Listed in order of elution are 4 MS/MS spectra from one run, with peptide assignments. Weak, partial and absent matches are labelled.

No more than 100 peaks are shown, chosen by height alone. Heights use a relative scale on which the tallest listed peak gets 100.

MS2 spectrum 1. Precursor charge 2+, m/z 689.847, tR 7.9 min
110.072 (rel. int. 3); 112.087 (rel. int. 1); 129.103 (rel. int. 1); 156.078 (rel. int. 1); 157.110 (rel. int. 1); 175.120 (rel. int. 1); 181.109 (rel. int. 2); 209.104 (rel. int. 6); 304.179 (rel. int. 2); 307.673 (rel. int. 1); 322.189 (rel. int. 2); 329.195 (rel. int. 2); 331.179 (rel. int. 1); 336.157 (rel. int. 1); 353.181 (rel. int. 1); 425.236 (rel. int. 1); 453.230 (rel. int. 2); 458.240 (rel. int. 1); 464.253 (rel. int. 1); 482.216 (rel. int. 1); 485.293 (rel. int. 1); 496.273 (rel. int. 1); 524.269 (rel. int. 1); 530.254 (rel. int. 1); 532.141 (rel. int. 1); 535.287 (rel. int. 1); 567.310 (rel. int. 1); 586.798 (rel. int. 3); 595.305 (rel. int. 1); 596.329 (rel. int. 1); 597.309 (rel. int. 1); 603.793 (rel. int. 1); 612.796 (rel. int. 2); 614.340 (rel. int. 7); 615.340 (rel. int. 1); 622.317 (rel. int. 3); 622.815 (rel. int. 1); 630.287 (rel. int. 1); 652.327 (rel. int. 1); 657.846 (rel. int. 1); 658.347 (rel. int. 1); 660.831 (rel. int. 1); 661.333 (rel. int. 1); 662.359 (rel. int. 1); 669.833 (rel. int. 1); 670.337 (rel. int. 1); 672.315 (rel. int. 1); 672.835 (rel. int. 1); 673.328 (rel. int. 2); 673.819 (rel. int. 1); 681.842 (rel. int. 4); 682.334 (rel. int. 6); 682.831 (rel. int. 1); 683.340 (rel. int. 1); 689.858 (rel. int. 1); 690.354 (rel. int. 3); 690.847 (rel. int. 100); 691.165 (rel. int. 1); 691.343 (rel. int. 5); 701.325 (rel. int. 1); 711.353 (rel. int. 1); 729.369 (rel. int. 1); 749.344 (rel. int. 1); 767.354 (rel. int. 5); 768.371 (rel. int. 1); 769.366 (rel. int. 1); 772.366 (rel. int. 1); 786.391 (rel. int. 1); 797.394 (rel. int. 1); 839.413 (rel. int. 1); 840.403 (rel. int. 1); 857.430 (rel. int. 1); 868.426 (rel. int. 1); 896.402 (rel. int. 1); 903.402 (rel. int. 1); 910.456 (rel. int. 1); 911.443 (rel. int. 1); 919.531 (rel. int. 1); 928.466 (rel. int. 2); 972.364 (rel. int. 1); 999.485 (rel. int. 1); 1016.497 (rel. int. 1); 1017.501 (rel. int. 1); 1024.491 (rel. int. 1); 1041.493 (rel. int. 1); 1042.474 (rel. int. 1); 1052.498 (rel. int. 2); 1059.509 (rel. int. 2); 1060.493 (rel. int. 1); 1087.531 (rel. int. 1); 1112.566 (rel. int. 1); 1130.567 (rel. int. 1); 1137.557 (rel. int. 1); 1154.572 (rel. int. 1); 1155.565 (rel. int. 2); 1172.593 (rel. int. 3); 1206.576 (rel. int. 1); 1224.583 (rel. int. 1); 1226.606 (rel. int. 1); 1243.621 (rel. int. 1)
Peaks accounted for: nothing assigned
Assignment: no peptide assigned

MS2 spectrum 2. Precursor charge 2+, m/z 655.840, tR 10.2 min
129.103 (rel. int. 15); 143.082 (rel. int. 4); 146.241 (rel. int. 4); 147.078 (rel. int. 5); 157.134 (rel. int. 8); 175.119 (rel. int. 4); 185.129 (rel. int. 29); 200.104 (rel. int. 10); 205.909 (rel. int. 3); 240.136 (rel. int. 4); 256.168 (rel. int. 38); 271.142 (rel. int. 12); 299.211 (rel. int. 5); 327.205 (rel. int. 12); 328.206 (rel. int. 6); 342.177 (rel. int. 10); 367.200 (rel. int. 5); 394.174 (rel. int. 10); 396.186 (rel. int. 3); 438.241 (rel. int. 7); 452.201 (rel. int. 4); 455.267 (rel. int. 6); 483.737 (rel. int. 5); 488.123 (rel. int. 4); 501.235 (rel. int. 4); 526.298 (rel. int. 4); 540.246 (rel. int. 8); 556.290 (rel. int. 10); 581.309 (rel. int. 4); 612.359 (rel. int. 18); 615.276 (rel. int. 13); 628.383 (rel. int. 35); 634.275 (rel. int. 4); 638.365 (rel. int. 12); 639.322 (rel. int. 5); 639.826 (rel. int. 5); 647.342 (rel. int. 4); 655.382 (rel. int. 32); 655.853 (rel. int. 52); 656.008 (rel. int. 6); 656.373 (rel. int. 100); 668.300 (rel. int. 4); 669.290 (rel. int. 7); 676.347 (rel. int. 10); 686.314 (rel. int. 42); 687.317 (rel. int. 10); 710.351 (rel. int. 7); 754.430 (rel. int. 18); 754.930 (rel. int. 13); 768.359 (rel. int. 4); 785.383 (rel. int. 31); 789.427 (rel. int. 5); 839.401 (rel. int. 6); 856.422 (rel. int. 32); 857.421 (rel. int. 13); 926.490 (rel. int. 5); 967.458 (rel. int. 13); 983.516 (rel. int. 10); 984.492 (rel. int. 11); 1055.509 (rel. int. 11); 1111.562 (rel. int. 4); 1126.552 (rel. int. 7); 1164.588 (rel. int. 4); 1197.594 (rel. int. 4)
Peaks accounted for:
mz,ion
147.078,y1
501.235,y4
615.276,y5
686.314,y6
785.383,y7
856.422,y8
984.492,y9
1055.509,y10
1126.552,y11
1197.594,y12
185.129,b2
256.168,b3
327.205,b4
455.267,b5
526.298,b6
1164.588,b12
668.300,y6-H2O
669.290,y6-NH3
768.359,y7-NH3
839.401,y8-NH3
967.458,y9-NH3
483.737,y9-H2O++
438.241,b5-NH3
157.134,a2
299.211,a4
143.082,internal AA
200.104,internal AQ
271.142,internal AAQ
342.177,internal AAAQ
328.206,b4 iso1
687.317,y6 iso1
857.421,y8 iso1
Assignment: LAAAQAVANN[Ammonia-loss]KEQ
Confidence: 45%
Close rivals: LAAAQAVAN[Ammonia-loss]NKEQ [25%]

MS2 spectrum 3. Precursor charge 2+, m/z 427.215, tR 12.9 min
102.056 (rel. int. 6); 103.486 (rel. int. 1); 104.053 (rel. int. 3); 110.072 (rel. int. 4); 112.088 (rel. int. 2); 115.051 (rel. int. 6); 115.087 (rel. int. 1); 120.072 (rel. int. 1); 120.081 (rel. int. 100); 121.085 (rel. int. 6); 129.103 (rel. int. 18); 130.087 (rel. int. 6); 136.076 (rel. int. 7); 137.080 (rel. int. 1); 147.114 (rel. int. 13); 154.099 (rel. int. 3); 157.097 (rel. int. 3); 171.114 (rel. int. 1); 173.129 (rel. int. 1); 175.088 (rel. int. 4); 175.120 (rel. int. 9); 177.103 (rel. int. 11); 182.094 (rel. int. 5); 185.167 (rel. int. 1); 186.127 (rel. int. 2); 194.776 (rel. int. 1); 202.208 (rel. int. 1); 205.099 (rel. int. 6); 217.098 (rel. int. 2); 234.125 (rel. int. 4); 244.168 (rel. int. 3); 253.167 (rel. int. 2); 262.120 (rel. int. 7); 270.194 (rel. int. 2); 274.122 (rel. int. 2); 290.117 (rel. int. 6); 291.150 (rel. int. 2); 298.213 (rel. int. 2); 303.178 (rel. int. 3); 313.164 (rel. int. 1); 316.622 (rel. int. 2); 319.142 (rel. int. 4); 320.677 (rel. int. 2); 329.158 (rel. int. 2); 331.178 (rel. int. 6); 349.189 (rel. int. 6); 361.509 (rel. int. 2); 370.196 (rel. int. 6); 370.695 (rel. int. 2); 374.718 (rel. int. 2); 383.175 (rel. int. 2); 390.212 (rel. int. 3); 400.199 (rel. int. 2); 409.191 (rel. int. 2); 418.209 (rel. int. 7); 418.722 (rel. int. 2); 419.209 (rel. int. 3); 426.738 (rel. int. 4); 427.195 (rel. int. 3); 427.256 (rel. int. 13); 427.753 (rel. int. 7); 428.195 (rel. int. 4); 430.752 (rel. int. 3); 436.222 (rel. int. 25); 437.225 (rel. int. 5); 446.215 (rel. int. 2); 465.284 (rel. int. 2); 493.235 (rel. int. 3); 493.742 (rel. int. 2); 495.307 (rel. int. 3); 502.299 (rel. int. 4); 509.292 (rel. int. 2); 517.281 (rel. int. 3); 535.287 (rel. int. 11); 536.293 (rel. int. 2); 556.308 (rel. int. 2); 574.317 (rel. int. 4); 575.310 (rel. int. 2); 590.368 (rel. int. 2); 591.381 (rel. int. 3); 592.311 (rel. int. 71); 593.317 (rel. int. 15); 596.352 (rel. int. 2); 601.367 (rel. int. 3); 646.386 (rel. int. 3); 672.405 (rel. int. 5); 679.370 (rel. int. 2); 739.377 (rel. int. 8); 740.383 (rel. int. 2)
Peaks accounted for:
mz,ion
147.114,y1
349.189,y2
436.222,y3
535.287,y4
592.311,y5
739.377,y6
370.196,y6++
115.051,b2
262.120,b3
319.142,b4
418.209,b5
129.103,y1-H2O
130.087,y1-NH3
331.178,y2-H2O
517.281,y4-H2O
400.199,b5-H2O
234.125,a3
157.097,internal GV
177.103,internal GF-CO
205.099,internal GF
290.117,internal SW[Oxidation]
120.081,Imm-F
121.085,Imm-F iso1
370.695,y6++ iso1
419.209,b5 iso1
437.225,y3 iso1
536.293,y4 iso1
593.317,y5 iso1
740.383,y6 iso1
Assignment: GGFGVSW[Oxidation]K
Confidence: 90%
Close rivals: none found
Explained intensity: 68%

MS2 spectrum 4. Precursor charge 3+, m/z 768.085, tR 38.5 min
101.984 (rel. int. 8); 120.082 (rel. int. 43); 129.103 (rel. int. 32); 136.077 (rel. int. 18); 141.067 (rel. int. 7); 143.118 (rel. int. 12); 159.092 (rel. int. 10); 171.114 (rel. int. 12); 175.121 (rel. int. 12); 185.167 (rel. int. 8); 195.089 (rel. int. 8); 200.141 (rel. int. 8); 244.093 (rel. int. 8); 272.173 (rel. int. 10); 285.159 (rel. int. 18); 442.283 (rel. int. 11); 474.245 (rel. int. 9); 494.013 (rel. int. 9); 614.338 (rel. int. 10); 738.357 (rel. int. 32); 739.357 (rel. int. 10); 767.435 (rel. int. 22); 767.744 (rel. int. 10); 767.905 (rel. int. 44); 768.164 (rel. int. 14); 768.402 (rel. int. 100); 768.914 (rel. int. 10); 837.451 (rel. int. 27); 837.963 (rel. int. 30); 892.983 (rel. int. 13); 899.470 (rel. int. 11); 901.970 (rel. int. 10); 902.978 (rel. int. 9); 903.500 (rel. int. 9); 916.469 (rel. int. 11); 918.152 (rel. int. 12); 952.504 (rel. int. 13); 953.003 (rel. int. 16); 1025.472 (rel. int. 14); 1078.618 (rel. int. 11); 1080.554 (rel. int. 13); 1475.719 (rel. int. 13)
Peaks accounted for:
mz,ion
175.121,y1
272.173,y2
442.283,y4
614.338,y6
837.451,y16++
901.970,y17++
952.504,y18++
171.114,b2
285.159,b3
892.983,y17-H2O++
143.118,a2
953.003,y18++ iso1
Assignment: GLNLTEPVLDGILNHTGDGIPR with an M+1 precursor
Confidence: 90%
Close rivals: none found
Explained intensity: 23%

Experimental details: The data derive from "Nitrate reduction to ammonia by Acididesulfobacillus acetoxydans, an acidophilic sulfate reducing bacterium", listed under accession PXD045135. The biological source of the sample is Acididesulfobacillus acetoxydans. Sample conditions: strain: DSM 29876; material: cells; medium: anoxic basal medium with glycerol and yeast extract; time: mid-exponential phase; treatment: sulfate as electron acceptor (20 mM sulfate). The protein sample was treated with trypsin for digestion. Acquired on Orbitrap Exploris 480 with HCD.